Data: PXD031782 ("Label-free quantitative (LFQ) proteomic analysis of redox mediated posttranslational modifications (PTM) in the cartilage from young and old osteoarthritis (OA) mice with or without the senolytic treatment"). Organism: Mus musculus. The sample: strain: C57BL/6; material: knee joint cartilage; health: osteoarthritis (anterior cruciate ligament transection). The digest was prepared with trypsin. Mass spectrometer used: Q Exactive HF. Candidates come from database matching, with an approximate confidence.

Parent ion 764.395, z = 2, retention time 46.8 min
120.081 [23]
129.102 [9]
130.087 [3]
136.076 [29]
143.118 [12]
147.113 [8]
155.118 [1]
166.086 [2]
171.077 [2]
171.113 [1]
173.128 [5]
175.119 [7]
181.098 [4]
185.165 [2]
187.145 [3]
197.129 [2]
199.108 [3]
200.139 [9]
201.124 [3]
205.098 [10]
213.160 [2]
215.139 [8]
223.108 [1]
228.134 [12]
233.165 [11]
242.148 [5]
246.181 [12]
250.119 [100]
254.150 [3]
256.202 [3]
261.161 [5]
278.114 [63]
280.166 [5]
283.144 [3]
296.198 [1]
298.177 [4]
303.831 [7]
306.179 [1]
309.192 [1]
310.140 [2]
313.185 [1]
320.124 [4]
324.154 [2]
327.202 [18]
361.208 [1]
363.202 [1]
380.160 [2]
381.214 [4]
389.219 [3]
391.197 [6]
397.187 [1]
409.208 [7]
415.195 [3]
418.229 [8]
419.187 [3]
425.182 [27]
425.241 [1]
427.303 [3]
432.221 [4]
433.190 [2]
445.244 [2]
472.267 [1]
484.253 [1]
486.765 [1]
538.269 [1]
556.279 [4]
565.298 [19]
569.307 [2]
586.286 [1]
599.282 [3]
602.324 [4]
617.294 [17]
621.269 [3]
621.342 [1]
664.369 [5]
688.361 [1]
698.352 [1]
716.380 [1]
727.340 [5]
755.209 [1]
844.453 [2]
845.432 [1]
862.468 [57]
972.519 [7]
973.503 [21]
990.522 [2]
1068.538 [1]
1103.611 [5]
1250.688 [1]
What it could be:
#1 [Carbamidomethyl]-GYFIQPTVFGDVK (0.75)
What each peak is: 147.113 -> y1 | 246.181 -> y2 | 361.208 -> y3 | 418.229 -> y4 | 565.298 -> y5 | 664.369 -> y6 | 862.468 -> y8 | 990.522 -> y9 | 1103.611 -> y10 | 1250.688 -> y11 | 278.114 -> b2 | 425.182 -> b3 | 538.269 -> b4 | 129.102 -> y1-H2O | 130.087 -> y1-NH3 | 844.453 -> y8-H2O | 972.519 -> y9-H2O | 973.503 -> y9-NH3 | 486.765 -> y9-H2O++ | 250.119 -> a2 | 397.187 -> a3 | 171.113 -> int PT-CO | 173.128 -> int TV-CO | 181.098 -> int PT-H2O | 199.108 -> int PT | 201.124 -> int TV | 205.098 -> int FG | 233.165 -> int FI-CO | 242.148 -> int IQ | 261.161 -> int FI | 280.166 -> int PTV-H2O | 298.177 -> int PTV | 320.124 -> int FGD | 389.219 -> int FIQ | 445.244 -> int PTVF | 617.294 -> int PTVFGD | 120.081 -> Imm-F | 136.076 -> Imm-Y